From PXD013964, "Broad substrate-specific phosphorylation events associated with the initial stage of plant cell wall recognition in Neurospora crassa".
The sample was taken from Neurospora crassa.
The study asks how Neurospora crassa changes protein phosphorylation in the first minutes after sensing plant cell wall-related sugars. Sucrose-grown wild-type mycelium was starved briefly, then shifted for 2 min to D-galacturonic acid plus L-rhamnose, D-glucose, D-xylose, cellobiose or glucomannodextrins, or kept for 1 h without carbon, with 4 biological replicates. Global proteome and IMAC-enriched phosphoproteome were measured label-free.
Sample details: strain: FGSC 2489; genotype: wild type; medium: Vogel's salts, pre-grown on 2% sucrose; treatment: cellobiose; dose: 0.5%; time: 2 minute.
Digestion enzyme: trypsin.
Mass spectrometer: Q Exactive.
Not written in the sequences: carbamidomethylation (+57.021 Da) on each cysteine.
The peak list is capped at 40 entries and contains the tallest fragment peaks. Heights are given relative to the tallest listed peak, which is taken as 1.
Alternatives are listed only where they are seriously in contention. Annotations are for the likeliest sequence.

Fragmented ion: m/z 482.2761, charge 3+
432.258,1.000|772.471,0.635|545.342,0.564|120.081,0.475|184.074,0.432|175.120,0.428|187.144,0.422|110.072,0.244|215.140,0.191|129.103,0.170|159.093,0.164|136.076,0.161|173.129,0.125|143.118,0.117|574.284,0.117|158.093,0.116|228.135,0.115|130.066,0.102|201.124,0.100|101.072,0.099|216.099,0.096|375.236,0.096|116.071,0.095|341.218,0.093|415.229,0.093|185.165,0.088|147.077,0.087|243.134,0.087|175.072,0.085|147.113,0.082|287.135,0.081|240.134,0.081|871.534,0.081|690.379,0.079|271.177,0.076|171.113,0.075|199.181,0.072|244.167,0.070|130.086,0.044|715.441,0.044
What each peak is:
y1 +R: 175.120
y3 +SI: 375.236
y4 +G: 432.258
y5 +L: 545.342
y7 +GL: 715.441
y8 +G: 772.471
y9 +V: 871.534
b2 +SS: 175.072
b6: 574.284
y1-NH3: 158.093
y2-NH3: 271.177
y4-NH3: 415.229
a2: 147.077
int(AV-CO): 143.118
int(AV): 171.113
int(SL-CO): 173.129
int(LT-CO): 187.144
int(SL): 201.124
int(LT): 215.140
int(TN): 216.099
int(AVG): 228.135
int(TNA): 287.135
int(GGLL): 341.218
Candidates:
1. SSLTNAVGGLLGSIR (secure)
Modifications: none | Monoisotopic mass: 1443.8045 Da | Precursor error: +1.3 ppm | Intensity explained: 66% | Backbone bonds with an ion: 8 of 14 | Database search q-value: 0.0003 | Source protein: Nuclear pore complex subunit Nup133 (NCU04007, Q7RZJ5) | Observed mass: 1443.806 Da | Order not shown by the fragments: L3-A6, G9-L10, S13-I14